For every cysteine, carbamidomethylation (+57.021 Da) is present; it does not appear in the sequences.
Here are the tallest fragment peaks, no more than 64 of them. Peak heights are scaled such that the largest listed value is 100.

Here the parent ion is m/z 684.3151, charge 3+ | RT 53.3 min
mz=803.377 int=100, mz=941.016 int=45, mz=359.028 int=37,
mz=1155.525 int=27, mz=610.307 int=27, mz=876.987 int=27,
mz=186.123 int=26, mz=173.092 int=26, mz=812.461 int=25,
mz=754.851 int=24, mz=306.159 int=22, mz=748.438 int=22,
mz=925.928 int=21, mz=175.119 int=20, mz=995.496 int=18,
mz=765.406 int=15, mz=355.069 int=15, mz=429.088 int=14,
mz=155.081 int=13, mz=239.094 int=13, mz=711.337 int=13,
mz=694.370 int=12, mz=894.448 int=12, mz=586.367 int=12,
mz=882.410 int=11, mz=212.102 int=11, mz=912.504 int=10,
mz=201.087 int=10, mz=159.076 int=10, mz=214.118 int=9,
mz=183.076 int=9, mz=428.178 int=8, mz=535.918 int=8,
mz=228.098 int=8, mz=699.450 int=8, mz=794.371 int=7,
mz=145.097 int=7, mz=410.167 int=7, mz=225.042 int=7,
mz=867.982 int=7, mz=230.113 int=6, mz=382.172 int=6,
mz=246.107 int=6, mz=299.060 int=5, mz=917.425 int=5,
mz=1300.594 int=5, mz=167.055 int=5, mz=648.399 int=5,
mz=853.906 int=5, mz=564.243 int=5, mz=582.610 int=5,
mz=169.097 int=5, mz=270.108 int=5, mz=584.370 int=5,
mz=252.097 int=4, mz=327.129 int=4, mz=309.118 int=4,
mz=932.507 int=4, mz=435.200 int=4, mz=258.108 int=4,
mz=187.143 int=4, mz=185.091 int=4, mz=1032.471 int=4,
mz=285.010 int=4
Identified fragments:
175.119  y1
306.159  y2
435.200  y3
564.243  y4
610.307  y10 2+
711.337  y12 2+
754.851  y13 2+
803.377  y14 2+
853.906  y15 2+
882.410  y16 2+
925.928  y17 2+
201.087  b2
1032.471  y8-NH3
794.371  y14-H2O 2+
183.076  b2-H2O
270.108  b3-H2O
327.129  b4-H2O
428.178  b5-H2O
173.092  a2
228.098  SGT-H2O internal
246.107  SGT internal
Assignment: EASGTPSSDAVSRLEEEMR
Estimated confidence: 0.99
Calculated mass: 2049.9273 Da
Precursor neutral mass: 2049.923 Da

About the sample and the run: In terms of species, the sample is from Homo sapiens. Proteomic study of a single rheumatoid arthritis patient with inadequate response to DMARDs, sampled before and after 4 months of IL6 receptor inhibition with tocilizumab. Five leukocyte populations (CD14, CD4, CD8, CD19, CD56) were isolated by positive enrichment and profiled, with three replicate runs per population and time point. Conditions of this sample: clinical group: rheumatoid arthritis; material: CD4+ T cells; treatment: tocilizumab; time: 4 months; method: LC-MS/MS Q Exactive. Dissociation method: HCD.